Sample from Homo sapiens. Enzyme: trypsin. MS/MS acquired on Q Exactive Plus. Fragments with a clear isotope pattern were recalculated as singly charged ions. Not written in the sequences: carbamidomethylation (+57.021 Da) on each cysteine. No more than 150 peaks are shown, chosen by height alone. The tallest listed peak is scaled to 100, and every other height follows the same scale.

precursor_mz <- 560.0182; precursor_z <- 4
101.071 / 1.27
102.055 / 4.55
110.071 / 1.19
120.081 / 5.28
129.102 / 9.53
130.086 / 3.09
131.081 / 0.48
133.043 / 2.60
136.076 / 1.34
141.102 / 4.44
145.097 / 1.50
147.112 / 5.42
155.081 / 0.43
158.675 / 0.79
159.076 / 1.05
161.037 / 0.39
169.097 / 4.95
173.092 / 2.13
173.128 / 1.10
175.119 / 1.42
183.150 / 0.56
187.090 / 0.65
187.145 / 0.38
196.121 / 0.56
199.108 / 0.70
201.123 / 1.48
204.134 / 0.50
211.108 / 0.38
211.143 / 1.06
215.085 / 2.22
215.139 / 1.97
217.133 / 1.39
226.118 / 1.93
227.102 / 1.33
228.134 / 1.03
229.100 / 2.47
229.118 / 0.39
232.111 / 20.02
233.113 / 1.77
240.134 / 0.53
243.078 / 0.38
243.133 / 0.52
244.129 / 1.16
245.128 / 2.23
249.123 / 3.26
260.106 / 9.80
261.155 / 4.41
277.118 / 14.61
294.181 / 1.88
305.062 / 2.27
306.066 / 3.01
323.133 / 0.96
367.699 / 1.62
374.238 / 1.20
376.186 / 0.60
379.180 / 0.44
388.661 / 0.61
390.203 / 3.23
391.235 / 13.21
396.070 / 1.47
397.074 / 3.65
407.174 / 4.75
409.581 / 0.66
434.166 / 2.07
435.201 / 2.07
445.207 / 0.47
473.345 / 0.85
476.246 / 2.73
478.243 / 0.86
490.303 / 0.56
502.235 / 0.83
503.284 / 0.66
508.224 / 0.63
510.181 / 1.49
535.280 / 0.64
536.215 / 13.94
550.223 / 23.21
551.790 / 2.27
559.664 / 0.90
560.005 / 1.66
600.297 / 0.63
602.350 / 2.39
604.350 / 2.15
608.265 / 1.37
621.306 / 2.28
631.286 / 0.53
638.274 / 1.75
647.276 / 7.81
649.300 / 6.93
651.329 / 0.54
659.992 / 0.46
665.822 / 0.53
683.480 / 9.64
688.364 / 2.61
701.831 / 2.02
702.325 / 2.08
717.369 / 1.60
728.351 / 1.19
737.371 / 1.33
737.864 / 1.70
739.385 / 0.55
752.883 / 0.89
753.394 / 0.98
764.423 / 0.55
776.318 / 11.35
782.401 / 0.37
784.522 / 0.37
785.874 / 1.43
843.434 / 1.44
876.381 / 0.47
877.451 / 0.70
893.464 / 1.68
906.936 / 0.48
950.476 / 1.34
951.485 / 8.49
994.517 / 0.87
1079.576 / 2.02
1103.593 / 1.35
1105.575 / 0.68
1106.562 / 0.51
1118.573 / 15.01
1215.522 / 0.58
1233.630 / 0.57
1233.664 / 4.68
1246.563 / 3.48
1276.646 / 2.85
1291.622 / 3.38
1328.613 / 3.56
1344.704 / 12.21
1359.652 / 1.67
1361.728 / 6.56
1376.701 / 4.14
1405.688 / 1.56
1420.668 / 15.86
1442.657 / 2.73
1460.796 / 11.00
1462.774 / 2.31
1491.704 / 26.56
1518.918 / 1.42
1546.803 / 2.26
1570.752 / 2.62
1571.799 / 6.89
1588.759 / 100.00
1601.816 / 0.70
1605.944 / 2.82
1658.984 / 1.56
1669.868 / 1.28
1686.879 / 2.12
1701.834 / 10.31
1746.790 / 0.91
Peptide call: CVFELPAEN(-17.03)DKPHDVEINK, 70%
Neutral mass: 2236.044 Da
Fragment matches:
m/z 147.11: y1
m/z 261.16: y2
m/z 131.08: y2++
m/z 374.24: y3
m/z 503.28: y4
m/z 602.35: y5
m/z 717.37: y6
m/z 951.49: y8
m/z 476.25: y8++
m/z 1079.58: y9
m/z 1291.62: y11
m/z 1420.67: y12
m/z 1491.70: y13
m/z 1588.76: y14
m/z 1701.83: y15
m/z 659.99: y17+++
m/z 260.11: b2
m/z 407.17: b3
m/z 536.22: b4
m/z 649.30: b5
m/z 129.10: y1-H2O
m/z 130.09: y1-NH3
m/z 244.13: y2-NH3
m/z 701.83: y12-H2O++
m/z 702.33: y12-NH3++
m/z 1570.75: y14-H2O
m/z 785.87: y14-H2O++
m/z 906.94: y16-H2O++
m/z 631.29: b5-H2O
m/z 133.04: a1
m/z 232.11: a2
m/z 379.18: a3
m/z 508.22: a4
m/z 621.31: a5
m/z 141.10: int. PA-CO
m/z 169.10: int. PA
m/z 183.15: int. LP-CO
m/z 201.12: int. VE-CO
m/z 211.11: int. VE-H2O
m/z 211.14: int. LP
m/z 215.14: int. EL-CO
m/z 228.13: int. IN
m/z 229.12: int. VE
m/z 243.13: int. EL
m/z 249.12: int. FE-CO
m/z 277.12: int. FE
m/z 376.19: int. VFE
m/z 390.20: int. FEL
m/z 478.24: int. DKPH
m/z 510.18: int. PAEN(-17.03)D
m/z 638.27: int. PAEN(-17.03)DK
m/z 102.06: Imm-E
m/z 110.07: Imm-H
m/z 120.08: Imm-F
m/z 233.11: a2 iso1